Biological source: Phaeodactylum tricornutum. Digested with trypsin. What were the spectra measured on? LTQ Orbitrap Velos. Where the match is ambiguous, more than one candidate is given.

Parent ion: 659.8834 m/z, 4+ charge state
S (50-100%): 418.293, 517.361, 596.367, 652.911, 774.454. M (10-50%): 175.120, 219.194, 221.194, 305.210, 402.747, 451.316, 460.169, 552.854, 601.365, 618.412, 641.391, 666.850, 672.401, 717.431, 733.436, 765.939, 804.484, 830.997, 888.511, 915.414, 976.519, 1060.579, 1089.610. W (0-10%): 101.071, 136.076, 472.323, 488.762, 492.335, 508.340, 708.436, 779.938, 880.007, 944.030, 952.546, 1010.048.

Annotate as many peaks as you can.
y1 +R = 175.12, y4 +LAI = 472.32, y5 +E = 601.37, y6 +A = 672.40, y7^2 +K(+304.21) = 552.85, y8^2 +S = 596.37, y9^2 +L = 652.91, y10^2 +E = 717.43, y11^2 +N = 774.45, y12^2 +L = 831.00, y13^2 +D = 888.51, y14^2 +Q = 952.55, y15^2 +D = 1010.05, y16^2 +T = 1060.58, b1 +(+304.21)-L = 418.29, b2 +V = 517.36, b3 +T = 618.41, b4 +D = 733.44, b6 +QD = 976.52, b7 +L = 1089.61, y10-H2O^2 = 708.44, y11-NH3^2 = 765.94, y13-NH3^2 = 880.01, y14-NH3^2 = 944.03, int(TDQD) = 460.17, immonium Q = 101.07, tag ion = 305.21

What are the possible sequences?
- (+304.21)-LVTDQDLNELSK(+304.21)AELAIR [0.99]

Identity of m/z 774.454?
The ion y11^2 accounts for m/z 774.454: the last 11 residues (NELSKAELAIR), charge 2+.

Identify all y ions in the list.
y1, y4, y5, y6, y7, y8, y9, y10, y11, y12, y13, y14, y15 and y16.